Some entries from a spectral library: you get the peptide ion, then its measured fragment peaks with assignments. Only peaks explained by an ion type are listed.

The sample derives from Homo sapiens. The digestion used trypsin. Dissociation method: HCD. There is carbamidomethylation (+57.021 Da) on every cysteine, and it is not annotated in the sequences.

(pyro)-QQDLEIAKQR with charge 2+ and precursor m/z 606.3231
101.071,93 [imm Q]
102.055,103 [imm E]
175.119,465 [y1]
200.139,87 [int AK]
201.123,292 [int DL-CO]
212.102,130 [a2]
215.139,116 [int LE-CO]
229.118,92 [int DL]
240.098,476 [b2]
243.133,152 [int LE]
286.151,108 [y2-NH3]
303.178,260 [y2]
338.098,136 [b3-NH3]
355.125,999 [b3]
358.160,93 [int DLE]
363.716,88 [y6-H2O^2]
429.263,73 [y7^2]
431.273,267 [y3]
440.213,307 [a4]
468.208,191 [b4]
485.283,88 [y4-NH3]
502.310,806 [y4]
597.250,60 [b5]
598.370,61 [y5-NH3]
615.393,868 [y5]
726.424,123 [y6-H2O]
727.414,78 [y6-NH3]
744.435,799 [y6]
857.524,123 [y7]
972.547,133 [y8]
Posterior probability: 0.99